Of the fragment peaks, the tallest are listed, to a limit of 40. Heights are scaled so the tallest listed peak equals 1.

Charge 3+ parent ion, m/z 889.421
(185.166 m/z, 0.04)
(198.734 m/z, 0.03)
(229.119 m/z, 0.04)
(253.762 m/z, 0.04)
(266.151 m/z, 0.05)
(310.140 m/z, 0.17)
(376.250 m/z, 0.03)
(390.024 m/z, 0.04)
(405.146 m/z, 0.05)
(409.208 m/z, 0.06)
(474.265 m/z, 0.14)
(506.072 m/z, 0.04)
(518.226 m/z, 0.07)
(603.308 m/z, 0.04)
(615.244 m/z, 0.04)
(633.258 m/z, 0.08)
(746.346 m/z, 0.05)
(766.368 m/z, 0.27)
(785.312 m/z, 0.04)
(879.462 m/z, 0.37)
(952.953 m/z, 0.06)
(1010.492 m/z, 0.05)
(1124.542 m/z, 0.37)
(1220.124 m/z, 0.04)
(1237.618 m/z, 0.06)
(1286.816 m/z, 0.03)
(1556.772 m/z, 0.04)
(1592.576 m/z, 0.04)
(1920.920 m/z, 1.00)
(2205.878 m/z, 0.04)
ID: SMADIDLPPDVSGMINMLYEGLER [0.90]
Modified residues: none | Formula: C114H184N28O39S3 | Intensity explained: 84% | Backbone bonds with an ion: 11 of 23 | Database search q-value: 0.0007 | From protein: NACHT domain-containing protein (NEMVEDRAFT_v1g94204, A7RUS0) | Residues: 525-548 | Protein's organism: Nematostella vectensis | Precursor neutral mass: 2665.241 Da
Assigned peaks:
229.119  internal DI
310.140  internal PPD
405.146  b4
409.208  internal PPDV
474.265  y4
518.226  b5
603.308  y5
615.244  b6-H2O
633.258  b6
746.346  b7
766.368  y6
879.462  y7
1010.492  y8
1124.542  y9
1237.618  y10
1920.920  y17

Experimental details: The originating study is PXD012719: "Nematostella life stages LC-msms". Species: Nematostella vectensis. The digest was prepared with trypsin. The instrument in this experiment was Q Exactive. Peaks come from MaxQuant's processed lists, in which most multiply charged fragments are given as 1+.